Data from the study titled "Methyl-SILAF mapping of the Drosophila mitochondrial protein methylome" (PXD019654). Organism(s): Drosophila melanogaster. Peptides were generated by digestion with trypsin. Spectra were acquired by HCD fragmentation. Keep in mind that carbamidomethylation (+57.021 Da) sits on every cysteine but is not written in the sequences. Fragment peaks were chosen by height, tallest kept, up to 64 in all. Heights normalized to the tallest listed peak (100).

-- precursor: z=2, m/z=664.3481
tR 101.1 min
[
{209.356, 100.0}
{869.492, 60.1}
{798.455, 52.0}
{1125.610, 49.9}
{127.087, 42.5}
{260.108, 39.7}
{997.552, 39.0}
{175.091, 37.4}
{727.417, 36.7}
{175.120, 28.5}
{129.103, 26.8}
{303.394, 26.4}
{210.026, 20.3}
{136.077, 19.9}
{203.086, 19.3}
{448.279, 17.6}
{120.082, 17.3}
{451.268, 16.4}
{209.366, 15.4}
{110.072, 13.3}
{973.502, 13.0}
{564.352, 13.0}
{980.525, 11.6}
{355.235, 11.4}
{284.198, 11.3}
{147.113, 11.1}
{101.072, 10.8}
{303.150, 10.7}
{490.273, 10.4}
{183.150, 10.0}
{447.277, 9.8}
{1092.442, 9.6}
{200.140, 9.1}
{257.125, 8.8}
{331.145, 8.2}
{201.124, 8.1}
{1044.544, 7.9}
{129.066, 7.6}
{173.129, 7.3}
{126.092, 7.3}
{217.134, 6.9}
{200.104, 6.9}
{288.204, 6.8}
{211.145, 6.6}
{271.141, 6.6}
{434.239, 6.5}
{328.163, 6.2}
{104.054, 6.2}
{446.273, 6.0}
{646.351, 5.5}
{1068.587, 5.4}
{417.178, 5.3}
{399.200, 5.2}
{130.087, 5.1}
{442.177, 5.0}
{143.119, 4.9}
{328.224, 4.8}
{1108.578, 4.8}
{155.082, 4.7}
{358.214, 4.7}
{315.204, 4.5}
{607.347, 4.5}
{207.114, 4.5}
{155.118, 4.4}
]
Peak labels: 175.120 y1, 288.204 y2, 451.268 y3, 564.352 y4, 727.417 y5, 798.455 y6, 869.492 y7, 997.552 y8, 1068.587 y9, 1125.610 y10, 203.086 b2, 260.108 b3, 331.145 b4, 434.239 y3-NH3, 980.525 y8-NH3, 1108.578 y10-NH3, 442.177 b5-NH3, 175.091 a2, 303.150 a4, 129.066 internal GA, 200.104 internal AQ, 257.125 internal GAQ, 271.141 internal AQA, 328.163 internal GAQA, 101.072 Imm-Q, 104.054 Imm-M, 136.077 Imm-Y
First choice: AMGAQAAYIYIR (99%)
Modifications: none
Elemental formula: C60H94N16O16S
Calculated mass: 1326.6754 Da
Precursor error: +4.7 ppm
Matched intensity: 52%
Protein match: NADH dehydrogenase [ubiquinone] flavoprotein 1, mitochondrial (ND-51, Q9VMI3)
Position in protein: 163-174
Order taken from the database: A1-M2